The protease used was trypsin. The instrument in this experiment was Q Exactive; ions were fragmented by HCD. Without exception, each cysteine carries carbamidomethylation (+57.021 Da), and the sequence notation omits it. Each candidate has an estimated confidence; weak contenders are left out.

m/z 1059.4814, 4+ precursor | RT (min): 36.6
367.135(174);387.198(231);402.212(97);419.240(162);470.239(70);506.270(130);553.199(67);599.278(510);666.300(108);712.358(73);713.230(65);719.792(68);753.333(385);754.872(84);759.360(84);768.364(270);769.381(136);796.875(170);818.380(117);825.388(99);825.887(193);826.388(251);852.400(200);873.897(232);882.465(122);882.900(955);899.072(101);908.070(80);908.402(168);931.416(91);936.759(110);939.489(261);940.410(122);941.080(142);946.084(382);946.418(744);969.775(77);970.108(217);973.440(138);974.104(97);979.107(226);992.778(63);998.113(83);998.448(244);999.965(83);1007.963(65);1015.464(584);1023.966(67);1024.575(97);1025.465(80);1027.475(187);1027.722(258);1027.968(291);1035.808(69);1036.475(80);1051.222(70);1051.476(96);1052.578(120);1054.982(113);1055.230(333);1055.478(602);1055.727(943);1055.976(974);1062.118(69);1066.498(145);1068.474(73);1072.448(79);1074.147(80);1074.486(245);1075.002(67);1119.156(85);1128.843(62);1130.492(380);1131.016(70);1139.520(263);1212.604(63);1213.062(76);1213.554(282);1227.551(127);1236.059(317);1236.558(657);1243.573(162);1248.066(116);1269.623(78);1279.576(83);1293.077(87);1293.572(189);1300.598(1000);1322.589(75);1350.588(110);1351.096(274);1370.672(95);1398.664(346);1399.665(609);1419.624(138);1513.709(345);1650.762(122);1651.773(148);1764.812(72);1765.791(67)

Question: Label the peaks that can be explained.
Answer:
- 419.240: y3 +PFR
- 506.270: y4 +S
- 666.300: y5 +C
- 753.333: y6 +S
- 852.400: y7 +V
- 1015.464: y8 +Y
- 1130.492: y9 +D
- 1243.573: y10 +L
- 1300.598: y11 +G
- 1399.665: y12 +V
- 1513.709: y13 +N
- 1650.762: y14 +H
- 825.887: y14(2+)
- 1236.059: y21(2+)
- 1293.572: y22(2+) +D
- 1350.588: y24(2+) +GG
- 946.418: y25(3+) +H
- 387.198: b3 +ETR
- 599.278: b5 +PD
- 712.358: b6 +L
- 769.381: b7 +G
- 882.465: b8 +L
- 939.489: b9 +G
- 1052.578: b10 +I
- 1212.604: b11 +C
- 1269.623: b12 +G
- 1398.664: b13 +E
- 768.364: b14(2+) +H
- 796.875: b15(2+) +G
- 825.388: b16(2+) +G
- 882.900: b17(2+) +D
- 1025.465: b20(2+) +PTS
- 1075.002: b21(2+) +V
- 1139.520: b22(2+) +E
- 1213.062: b23(2+) +F
- 1293.077: b24(2+) +C
- 908.070: b25(3+) +H
- 946.084: b26(3+) +N
- 979.107: b27(3+) +V
- 998.113: b28(3+) +G
- 1035.808: b29(3+) +L
- 1074.147: b30(3+) +D
- 402.212: y3-17
- 998.448: y8-17
- 1227.551: y21-17(2+)
- 759.360: b14-18(2+)
- 873.897: b17-18(2+)
- 973.440: b19-17(2+)
- 1066.498: b21-17(2+)
- 1131.016: b22-17(2+)
- 1024.575: a10
- 1370.672: a13
- 1054.982: precursor-18(4+)
- 1055.230: precursor-17(4+)
- 367.135: int HGGD
- 826.388: y14(2+) iso1
- 908.402: b25(3+) iso1
- 1055.478: precursor-17(4+) iso1
- 1055.727: precursor-17(4+) iso2
- 1055.976: precursor-17(4+) iso3
- 1074.486: b30(3+) iso1
- 1236.558: y21(2+) iso1
- 1351.096: y24(2+) iso1
- 1651.773: y14 iso1

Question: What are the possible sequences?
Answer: ETRPDLGLGICGEHGGDPTSVEFCHNVGLDYVSCSPFR, 98%

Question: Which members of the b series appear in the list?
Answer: b3, b5, b6, b7, b8, b9, b10, b11, b12, b13, b14, b15, b16, b17, b20, b21, b22, b23, b24, b25, b26, b27, b28, b29 and b30.

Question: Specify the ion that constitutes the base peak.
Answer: The peak at m/z 1300.598 is assigned to y11, which represents the last 11 residues (GLDYVSCSPFR), charge 1+.